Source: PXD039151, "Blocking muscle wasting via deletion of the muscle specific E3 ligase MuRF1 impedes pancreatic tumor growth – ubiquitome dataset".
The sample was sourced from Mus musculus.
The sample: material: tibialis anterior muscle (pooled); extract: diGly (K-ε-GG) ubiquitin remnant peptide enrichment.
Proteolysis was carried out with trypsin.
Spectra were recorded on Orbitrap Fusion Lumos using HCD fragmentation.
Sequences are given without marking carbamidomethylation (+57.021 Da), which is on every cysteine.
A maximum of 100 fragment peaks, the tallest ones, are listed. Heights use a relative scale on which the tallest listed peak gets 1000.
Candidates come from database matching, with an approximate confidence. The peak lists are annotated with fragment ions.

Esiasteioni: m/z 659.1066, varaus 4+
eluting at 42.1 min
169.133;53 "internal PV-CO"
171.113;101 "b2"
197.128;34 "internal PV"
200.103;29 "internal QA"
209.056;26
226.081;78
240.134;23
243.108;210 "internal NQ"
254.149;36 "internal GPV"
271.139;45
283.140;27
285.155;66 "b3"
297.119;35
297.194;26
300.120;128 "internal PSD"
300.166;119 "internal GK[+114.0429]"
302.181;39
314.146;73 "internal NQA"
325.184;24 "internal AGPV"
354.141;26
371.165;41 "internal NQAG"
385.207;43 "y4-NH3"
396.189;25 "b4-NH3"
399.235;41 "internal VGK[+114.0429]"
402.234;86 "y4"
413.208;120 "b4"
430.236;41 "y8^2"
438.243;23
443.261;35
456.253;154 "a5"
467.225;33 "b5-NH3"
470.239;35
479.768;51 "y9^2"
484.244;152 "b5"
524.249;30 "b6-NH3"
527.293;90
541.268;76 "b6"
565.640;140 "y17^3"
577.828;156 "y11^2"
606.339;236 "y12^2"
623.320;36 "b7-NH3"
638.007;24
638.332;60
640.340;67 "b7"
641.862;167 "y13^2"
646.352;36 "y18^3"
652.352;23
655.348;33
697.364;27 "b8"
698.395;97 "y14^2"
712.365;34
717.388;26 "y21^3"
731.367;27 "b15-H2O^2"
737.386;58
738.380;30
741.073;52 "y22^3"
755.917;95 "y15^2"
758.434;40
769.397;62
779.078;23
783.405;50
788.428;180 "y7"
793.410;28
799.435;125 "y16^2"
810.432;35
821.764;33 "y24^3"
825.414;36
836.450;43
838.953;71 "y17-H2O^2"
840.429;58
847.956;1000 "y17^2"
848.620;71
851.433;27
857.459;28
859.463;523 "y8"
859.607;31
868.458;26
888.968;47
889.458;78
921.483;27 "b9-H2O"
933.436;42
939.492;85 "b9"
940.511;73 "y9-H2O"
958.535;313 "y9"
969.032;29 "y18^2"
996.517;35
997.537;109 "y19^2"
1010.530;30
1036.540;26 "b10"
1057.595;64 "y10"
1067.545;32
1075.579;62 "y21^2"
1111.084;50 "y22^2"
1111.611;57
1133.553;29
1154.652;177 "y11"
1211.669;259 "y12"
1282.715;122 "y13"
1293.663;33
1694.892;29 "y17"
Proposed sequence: AVNQAGVGK[+114.0429]PSDLAGPVVAETRPGTK
Conf.: 0.99
Not ruled out: none in contention
PTMs: a diglycine remnant of ubiquitin on K9; Monoisotopic mass: 2632.3933 Da; Explained intensity: 79%; Bonds covered: 19 of 25; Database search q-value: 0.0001; Species: Mus musculus